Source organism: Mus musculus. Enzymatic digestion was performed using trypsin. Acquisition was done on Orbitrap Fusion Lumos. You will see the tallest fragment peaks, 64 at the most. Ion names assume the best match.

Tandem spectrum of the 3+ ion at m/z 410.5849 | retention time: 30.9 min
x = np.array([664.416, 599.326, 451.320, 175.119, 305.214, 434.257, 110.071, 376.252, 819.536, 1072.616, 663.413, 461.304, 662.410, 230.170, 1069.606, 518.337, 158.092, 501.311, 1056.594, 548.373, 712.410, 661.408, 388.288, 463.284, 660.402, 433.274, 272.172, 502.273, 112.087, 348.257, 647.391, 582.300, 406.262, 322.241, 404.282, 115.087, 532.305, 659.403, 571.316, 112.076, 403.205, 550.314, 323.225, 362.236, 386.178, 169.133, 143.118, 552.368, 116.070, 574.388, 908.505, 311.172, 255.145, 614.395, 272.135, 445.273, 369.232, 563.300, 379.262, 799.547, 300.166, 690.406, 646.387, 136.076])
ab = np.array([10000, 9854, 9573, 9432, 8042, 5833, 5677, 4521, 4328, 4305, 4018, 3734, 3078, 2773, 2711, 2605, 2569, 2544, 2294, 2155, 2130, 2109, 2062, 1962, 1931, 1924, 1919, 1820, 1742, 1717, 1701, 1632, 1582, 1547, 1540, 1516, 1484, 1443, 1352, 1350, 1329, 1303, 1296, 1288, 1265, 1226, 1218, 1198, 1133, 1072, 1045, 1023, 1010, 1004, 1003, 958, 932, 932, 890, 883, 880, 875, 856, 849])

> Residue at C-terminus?
R (arginine).

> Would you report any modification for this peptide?
Yes (a TMTpro tag on the N-terminus).

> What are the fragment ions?
| m/z | ion |
|---|---|
| 175.119 | y1 +R |
| 403.205 | y3 +NN |
| 502.273 | y4 +V |
| 599.326 | y5 +P |
| 300.166 | y5^2+ |
| 712.410 | y6 +I |
| 362.236 | b1 +[+304.2071]-G |
| 518.337 | b2 +R |
| 158.092 | y1-NH3 |
| 272.135 | y2-NH3 |
| 386.178 | y3-NH3 |
| 582.300 | y5-NH3 |
| 501.311 | b2-NH3 |
| 614.395 | b3-NH3 |
| 311.172 | int(PVN) |
| 112.087 | imm R-NH3 |
| 305.214 | intact tag |

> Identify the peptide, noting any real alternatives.
[+304.2071]-GRIPVNNR (99%)

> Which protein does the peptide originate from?
Dihydrolipoyl dehydrogenase, mitochondrial (Dld, O08749), residues 335 to 342.

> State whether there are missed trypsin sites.
Missed sites: 1, after R2.

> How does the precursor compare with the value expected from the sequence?
The expected m/z is 410.5848, making the error +0.3 ppm.